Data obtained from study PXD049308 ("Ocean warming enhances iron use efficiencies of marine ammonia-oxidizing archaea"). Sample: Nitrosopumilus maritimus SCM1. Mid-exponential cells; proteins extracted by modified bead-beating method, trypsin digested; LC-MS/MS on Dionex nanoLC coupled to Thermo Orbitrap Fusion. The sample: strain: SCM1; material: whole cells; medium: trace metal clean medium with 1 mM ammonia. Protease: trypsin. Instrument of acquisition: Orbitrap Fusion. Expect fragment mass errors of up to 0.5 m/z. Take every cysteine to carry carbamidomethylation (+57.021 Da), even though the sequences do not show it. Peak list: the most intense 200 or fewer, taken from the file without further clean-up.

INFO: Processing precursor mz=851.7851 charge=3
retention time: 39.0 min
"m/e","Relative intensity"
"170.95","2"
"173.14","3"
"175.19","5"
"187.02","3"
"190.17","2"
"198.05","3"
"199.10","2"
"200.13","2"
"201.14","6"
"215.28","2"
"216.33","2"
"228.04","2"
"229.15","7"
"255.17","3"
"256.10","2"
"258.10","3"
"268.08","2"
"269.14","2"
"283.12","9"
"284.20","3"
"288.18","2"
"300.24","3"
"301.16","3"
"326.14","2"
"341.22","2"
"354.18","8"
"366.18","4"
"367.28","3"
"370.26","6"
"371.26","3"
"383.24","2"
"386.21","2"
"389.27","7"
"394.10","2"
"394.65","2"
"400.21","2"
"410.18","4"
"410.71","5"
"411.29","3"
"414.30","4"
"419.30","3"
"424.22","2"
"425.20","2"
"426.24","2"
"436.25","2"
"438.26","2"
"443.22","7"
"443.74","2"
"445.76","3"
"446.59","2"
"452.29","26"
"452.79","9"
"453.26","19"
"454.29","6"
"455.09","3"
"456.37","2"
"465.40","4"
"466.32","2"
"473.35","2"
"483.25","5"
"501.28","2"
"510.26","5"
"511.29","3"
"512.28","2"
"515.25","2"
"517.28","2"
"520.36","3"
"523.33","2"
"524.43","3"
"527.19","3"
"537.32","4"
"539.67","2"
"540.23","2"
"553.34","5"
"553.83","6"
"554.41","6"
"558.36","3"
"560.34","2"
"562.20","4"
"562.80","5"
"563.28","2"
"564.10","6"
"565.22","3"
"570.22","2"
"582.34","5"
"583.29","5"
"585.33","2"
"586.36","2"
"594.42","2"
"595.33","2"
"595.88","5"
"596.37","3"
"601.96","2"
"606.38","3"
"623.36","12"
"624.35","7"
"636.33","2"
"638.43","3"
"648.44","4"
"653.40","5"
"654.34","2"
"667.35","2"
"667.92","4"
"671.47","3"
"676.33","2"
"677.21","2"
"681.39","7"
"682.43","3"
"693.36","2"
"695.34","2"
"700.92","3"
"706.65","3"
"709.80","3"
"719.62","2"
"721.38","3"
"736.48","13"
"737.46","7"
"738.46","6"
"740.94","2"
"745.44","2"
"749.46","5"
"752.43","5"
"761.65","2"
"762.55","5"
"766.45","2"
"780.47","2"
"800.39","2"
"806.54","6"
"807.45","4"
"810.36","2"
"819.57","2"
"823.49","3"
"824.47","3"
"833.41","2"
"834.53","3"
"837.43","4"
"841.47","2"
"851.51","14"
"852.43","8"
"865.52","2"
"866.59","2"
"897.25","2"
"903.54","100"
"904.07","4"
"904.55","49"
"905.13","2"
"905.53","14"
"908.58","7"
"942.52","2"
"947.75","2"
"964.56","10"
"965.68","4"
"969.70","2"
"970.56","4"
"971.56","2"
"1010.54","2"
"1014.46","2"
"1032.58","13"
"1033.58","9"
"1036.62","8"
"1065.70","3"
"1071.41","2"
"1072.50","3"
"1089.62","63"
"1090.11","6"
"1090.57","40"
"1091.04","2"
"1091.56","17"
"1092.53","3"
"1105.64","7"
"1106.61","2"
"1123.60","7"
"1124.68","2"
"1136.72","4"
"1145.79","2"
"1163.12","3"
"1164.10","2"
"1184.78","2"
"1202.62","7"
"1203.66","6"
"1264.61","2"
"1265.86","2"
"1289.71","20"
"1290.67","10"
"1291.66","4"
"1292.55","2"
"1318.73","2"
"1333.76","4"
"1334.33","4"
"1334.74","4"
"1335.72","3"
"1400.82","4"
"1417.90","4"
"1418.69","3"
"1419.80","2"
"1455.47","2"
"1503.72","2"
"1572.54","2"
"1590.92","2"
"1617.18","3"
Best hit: VEPGQAVGIITAQSIGEPGTQMTLR (0.99)
Modifications: none
Molecular formula: C109H185N31O37S
Calculated mass: 2552.3268 Da
Error: +2.6 ppm
Bond coverage: 19 of 24
Neutral mass: 2552.333 Da
Ion assignments:
y_8 903.54
y_10 1089.62
y_8^2 452.29
y_12 1289.71
y_9 1032.58
b_10 964.56
y_12 iso1 1290.67
y_9 iso1 1033.58
y_3 389.27
b_7 681.39
b_2 229.15
y_11 1202.62
y_7 806.54
y_11 iso1 1203.66
a_2 201.14
y_1 175.19
b_6 582.34
y_6 749.46
y_7 iso1 807.45
b_10 iso1 965.68
y_5 648.44
b_12 1136.72
b_11 1065.70
y_4 520.36
b_7 iso1 682.43
b_3 326.14
y_2 288.18